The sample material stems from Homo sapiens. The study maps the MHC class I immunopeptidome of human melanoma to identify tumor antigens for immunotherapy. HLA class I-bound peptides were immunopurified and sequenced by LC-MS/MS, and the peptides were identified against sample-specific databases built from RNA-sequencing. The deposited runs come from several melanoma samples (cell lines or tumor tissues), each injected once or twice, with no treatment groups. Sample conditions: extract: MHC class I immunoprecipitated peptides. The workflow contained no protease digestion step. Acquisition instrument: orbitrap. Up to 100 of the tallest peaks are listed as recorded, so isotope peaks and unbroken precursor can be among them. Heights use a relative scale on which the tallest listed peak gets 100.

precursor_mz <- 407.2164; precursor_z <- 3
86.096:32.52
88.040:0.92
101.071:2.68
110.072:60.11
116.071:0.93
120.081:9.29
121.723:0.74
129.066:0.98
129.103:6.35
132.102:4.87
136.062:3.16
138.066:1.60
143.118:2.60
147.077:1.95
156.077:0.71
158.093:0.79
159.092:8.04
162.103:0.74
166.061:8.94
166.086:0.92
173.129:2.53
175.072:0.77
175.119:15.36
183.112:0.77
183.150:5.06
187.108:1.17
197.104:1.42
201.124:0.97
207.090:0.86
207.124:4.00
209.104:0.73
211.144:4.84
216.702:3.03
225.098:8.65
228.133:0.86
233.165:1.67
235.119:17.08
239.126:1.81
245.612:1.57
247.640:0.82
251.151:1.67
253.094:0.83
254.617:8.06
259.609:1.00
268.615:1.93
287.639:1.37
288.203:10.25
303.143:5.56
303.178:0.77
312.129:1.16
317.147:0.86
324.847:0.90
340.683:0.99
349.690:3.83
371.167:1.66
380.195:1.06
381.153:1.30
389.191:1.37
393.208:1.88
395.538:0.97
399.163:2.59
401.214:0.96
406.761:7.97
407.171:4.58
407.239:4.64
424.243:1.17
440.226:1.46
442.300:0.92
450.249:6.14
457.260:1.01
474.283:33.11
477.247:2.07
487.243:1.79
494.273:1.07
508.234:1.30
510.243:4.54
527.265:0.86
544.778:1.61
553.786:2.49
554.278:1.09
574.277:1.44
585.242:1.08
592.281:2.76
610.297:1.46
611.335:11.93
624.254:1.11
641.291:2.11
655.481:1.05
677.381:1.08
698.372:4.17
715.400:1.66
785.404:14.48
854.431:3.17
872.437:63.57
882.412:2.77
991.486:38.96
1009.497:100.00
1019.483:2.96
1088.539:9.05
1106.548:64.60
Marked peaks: 86.10 is imm(L/I), 110.07 is imm(H), 147.08 is SS-CO internal, 158.09 is y1-NH3, 159.09 is imm(W), 175.07 is SS internal, 175.12 is y1, 183.15 is a2, 197.10 is HS-CO internal, 207.09 is HS-H2O internal, 207.12 is PH-CO internal, 211.14 is b2, 225.10 is HS internal, 235.12 is PH internal, 288.20 is y2, 312.13 is HSS internal, 340.68 is y5-H2O^2+, 349.69 is y5^2+, 393.21 is y6^2+, 399.16 is HSSS internal, 401.21 is prec-H2O^3+, 457.26 is y3-NH3, 474.28 is y3, 544.78 is y9-H2O^2+, 698.37 is y5, 785.40 is y6, 854.43 is y7-H2O, 872.44 is y7, 991.49 is y8-H2O, 1009.50 is y8, 1088.54 is y9-H2O, 1106.55 is y9
Candidate: LPHSSSHWLR
Certainty: 99%
Competing matches: none in contention
Modifications: none
Elemental formula: C55H82N18O14
Theoretical neutral mass: 1218.6258 Da
Precursor mass error: +1.3 ppm
Explained intensity: 76%
From protein: Melanocyte protein PMEL (PMEL, P40967)
Residues: 630-639
Protein's organism: Homo sapiens
Neutral mass: 1218.627 Da
Order not shown by the fragments: S6-H7